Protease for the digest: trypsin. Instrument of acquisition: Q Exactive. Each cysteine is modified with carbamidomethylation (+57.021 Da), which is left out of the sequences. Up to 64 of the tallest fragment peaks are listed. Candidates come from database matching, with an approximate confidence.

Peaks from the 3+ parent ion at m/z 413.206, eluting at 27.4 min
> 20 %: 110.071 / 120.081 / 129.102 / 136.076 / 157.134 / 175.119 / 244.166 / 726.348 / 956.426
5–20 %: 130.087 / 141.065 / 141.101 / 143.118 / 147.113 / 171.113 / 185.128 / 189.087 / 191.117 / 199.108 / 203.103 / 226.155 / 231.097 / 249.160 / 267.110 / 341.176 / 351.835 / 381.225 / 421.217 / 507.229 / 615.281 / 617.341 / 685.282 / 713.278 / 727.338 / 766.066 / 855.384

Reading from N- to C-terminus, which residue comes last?
It is lysine (K).

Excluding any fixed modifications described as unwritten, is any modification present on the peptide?
The answer is no.

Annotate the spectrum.
y1 +K 147.113, y2 +P 244.166, y3 +H 381.225, y3 2+ 191.117, y6 +TDE 726.348, y7 +E 855.384, y8 +T 956.426, y9 3+ +P 351.835, b2 +AL 185.128, y1-H2O 129.102, y1-NH3 130.087, y2-H2O 226.155, a2 157.134, PT-CO internal 171.113, PT internal 199.108, TE-CO internal 203.103, TE internal 231.097, EH internal 267.110, Imm-H 110.071

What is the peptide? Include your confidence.
ALPTETDEHPK (0.99)